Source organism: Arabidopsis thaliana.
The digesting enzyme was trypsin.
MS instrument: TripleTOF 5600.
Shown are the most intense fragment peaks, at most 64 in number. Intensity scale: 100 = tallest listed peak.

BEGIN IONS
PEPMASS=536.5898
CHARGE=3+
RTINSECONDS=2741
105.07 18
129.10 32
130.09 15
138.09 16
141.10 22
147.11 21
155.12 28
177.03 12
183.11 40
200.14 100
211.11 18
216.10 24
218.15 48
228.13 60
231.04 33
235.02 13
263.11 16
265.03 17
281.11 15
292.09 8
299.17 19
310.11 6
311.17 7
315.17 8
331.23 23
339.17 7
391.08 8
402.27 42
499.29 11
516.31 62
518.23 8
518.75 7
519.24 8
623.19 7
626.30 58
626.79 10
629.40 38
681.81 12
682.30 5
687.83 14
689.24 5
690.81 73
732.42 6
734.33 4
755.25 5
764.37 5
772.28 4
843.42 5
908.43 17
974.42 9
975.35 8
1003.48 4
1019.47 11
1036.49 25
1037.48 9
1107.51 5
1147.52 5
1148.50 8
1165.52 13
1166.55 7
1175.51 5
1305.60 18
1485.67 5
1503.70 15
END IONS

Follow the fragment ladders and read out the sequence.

Since the precursor at m/z 536.5898 has charge 3+, its neutral mass is 1606.748 Da.

Start at 19.018 (water plus a proton) and follow the y series from the C-terminus:
y1 147.11: +128.09 = K
y2 218.15: +71.04 = A
y3 331.23: +113.08 = L/I
y4 402.27: +71.04 = A
y5 516.31: +114.04 = N
y6 629.40: +113.09 = L/I
y7 1037.48: +408.08 = C(+305.07)
y8 1165.52: +128.04 = Q
Last y -> MH+ (whole peptide): 442.23 = a gap that this step does not resolve

The b series is read from the N-terminus and starts from a proton (1.007):
b2 228.13: +227.12 = a gap that could be A + R, or L/I + N, or Q + V
b3 315.17: +87.04 = S

Given the precursor mass, the b ion at 315.17 and the y ion at 1165.52 break bonds that are 128.07 apart: Q

These steps get as far as [227.12 Da]SQQC[Glutathione]LNALAK, leaving the gaps open. Each L may be isoleucine.

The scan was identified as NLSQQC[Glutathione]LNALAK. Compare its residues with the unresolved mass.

NL accounts for the 227.12 gap (calc. 227.127).
The peptide's calculated mass is 1606.744 Da.

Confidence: 90%
Matched peaks:
- 147.11: y1
- 218.15: y2
- 331.23: y3
- 402.27: y4
- 516.31: y5
- 629.40: y6
- 1037.48: y7
- 519.24: y7^2
- 1165.52: y8
- 690.81: y10^2
- 228.13: b2
- 315.17: b3
- 129.10: y1-H2O
- 130.09: y1-NH3
- 1148.50: y8-NH3
- 681.81: y10-H2O^2
- 682.30: y10-NH3^2
- 211.11: b2-NH3
- 200.14: a2
- 216.10: internal SQ
- 299.17: internal LNA